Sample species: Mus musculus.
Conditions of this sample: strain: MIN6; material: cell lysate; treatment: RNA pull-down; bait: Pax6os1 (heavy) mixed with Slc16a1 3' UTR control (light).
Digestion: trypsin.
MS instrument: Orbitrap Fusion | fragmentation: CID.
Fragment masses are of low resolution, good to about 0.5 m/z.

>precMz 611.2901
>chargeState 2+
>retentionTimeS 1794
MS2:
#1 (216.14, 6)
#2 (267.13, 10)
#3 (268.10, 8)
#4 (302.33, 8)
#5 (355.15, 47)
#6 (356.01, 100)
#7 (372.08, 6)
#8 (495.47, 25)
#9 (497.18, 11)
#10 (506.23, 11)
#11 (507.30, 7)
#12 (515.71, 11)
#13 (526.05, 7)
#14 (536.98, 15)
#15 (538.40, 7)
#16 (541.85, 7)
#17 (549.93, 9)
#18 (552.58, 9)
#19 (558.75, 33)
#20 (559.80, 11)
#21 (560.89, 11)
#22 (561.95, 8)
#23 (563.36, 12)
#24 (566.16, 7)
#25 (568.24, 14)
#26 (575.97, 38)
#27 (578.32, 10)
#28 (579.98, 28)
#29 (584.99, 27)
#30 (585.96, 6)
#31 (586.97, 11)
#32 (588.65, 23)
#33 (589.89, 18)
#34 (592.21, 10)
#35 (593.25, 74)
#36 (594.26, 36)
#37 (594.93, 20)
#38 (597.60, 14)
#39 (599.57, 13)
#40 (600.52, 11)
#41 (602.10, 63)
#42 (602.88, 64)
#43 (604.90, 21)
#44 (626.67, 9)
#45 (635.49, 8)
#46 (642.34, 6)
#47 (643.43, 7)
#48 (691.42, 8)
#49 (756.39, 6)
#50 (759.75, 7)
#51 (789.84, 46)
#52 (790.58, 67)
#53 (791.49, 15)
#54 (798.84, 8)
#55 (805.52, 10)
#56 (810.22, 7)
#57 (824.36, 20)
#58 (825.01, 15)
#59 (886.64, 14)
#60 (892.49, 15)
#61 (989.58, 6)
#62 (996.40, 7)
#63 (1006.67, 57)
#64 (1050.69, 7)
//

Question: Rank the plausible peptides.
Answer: TNNSNQNFFK(+8)
Confidence in the match: 0.99

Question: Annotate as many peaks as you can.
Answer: prec-18^2 = 602.10; y8 = 1006.67; y7 = 892.49; y4 = 563.36; y9^2 = 560.89; y6 = 805.52; y5 = 691.42; b7-17 = 756.39; b2 = 216.14; y8-17 = 989.58; b6-17 = 642.34